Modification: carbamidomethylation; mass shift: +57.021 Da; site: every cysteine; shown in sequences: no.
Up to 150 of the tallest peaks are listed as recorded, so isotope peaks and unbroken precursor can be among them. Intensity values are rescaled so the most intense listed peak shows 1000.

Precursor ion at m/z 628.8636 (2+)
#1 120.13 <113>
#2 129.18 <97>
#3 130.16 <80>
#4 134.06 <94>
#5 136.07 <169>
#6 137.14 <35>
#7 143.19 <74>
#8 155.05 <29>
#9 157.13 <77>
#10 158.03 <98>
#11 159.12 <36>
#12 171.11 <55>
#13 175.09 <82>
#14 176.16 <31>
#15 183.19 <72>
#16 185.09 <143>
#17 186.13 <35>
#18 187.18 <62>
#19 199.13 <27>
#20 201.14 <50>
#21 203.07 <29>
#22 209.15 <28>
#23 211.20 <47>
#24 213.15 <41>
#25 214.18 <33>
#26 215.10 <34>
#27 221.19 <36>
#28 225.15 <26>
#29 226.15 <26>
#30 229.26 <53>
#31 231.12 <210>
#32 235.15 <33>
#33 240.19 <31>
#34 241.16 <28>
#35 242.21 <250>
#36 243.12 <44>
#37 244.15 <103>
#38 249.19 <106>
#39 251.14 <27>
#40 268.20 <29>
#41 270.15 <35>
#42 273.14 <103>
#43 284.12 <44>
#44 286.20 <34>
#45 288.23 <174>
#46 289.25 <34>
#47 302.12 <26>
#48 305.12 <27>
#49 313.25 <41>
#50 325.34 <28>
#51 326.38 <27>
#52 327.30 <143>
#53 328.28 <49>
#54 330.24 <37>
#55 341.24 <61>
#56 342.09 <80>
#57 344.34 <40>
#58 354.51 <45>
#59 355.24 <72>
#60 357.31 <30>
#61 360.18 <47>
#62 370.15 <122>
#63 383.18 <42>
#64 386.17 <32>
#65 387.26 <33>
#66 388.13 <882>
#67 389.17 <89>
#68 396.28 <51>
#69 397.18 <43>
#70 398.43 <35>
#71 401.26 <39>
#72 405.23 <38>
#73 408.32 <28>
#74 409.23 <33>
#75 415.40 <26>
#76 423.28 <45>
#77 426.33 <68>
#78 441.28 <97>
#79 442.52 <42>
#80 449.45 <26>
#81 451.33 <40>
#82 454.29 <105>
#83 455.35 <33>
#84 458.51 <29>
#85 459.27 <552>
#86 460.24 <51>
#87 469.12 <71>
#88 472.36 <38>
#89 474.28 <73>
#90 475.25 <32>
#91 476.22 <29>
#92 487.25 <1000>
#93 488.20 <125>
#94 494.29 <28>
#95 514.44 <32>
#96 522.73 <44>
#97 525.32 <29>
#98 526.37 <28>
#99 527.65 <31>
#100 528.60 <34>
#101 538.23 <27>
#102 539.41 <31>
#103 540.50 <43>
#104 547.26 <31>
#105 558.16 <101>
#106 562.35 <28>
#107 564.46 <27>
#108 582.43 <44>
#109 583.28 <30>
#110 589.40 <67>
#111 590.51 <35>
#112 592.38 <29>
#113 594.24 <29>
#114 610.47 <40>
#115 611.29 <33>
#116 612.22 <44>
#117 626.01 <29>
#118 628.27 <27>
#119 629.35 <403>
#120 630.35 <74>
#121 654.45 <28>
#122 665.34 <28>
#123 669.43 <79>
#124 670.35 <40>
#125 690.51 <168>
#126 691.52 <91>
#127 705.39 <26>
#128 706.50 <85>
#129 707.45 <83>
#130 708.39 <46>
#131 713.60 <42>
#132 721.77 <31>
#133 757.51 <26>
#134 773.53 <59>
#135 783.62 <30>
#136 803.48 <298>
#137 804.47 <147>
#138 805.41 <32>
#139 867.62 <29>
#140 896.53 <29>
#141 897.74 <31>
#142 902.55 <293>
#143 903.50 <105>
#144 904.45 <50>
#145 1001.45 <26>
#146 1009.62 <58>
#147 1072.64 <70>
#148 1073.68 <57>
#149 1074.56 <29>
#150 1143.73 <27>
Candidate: LAGLVLTDADLR [confident, 99%]
Modified residues: none
Formula: C55H97N15O18
Calculated monoisotopic mass: 1255.7136 Da
From protein: Aspartate aminotransferase, mitochondrial (A0A913X1C6)
Peak labels: 803.48 y_7+, 902.55 y_8+, 242.21 b_3+, 288.23 y_2+, 690.51 y_6+, 804.47 y_7+ M+1, 327.30 a_4+, 185.09 b_2+, 454.29 b_5+, 903.50 y_8+ M+1, 691.52 y_6+ M+1, 175.09 y_1+, 474.28 y_4+, 355.24 b_4+, 1072.64 y_10+, 426.33 a_5+, 589.40 y_5+, 1073.68 y_10+ M+1, 455.35 b_5+ M+1, 1143.73 y_11+

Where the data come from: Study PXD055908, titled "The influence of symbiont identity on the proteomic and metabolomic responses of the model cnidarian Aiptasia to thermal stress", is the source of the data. Sample origin: Exaiptasia diaphana. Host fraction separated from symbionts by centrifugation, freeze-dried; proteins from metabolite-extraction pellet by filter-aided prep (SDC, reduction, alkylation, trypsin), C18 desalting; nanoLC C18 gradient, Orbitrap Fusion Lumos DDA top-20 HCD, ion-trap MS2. Recorded for this sample: material: host tissue fraction (symbionts removed). Proteins were proteolysed with trypsin. Instrument: Orbitrap Fusion Lumos (fragmentation by HCD). MS2 resolution: low (0.5 m/z tolerance).